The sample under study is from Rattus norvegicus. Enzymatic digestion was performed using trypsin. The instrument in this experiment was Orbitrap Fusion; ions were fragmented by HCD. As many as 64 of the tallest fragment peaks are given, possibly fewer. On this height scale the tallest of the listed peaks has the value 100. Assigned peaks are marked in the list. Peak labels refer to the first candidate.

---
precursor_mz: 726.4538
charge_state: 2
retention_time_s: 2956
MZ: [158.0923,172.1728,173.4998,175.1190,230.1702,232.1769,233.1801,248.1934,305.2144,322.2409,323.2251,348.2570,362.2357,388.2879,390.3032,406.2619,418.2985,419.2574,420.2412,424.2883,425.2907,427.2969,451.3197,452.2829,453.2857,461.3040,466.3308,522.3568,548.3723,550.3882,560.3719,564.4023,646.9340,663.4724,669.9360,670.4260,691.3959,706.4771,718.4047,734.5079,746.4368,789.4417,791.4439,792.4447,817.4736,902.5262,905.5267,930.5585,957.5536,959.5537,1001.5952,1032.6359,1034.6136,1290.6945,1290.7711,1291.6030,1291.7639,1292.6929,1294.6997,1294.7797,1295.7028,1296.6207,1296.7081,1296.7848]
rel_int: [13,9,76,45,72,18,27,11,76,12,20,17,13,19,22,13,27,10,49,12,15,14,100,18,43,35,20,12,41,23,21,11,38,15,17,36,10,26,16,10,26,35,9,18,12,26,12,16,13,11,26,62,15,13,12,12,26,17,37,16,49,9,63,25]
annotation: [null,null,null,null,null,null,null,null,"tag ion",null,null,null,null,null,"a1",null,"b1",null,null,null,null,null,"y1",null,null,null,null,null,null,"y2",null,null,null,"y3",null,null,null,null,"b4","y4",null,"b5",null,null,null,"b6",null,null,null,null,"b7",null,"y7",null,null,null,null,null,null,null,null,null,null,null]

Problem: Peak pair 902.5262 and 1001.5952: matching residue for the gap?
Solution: A gap of 99.0690 fits valine (V), residue mass 99.0684.

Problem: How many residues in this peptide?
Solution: A total of 8 residues.

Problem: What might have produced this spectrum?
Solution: [TMTpro]-IGNEAIVK[TMTpro]
Est. probability: 0.95

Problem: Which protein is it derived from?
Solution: Zinc finger and BTB domain-containing protein 38 (Zbtb38, Q5EXX3), residues 835 to 842.

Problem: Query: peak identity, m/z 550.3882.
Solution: Peak at m/z 550.3882, assigned y2: the last 2 residues (VK), charge 1+.

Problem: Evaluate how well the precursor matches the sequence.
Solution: Calculated m/z 726.4575 implies an error of -5.1 ppm.

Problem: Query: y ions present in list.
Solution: y1, y2, y3, y4 and y7.